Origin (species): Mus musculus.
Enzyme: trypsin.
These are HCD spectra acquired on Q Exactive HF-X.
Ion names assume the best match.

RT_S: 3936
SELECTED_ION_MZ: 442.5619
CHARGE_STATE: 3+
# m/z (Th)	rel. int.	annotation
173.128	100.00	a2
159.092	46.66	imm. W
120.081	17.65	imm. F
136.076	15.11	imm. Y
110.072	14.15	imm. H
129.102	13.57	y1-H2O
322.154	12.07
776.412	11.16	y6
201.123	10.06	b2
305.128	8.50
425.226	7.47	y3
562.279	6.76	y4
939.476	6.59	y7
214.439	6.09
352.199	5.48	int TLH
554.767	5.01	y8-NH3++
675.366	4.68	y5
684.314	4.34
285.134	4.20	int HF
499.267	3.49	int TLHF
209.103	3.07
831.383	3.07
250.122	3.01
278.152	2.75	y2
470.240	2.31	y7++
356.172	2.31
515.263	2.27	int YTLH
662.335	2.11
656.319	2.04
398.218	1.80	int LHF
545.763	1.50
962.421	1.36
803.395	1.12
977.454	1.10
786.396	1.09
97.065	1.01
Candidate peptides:
1) SLWYTLHFMK - 99%
Error: +0.0 ppm
Bonds covered: 7 of 9
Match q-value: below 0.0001
From protein: GATOR2 complex protein MIOS (Mios, Q8VE19)
Protein's organism: Mus musculus
Observed mass: 1324.664 Da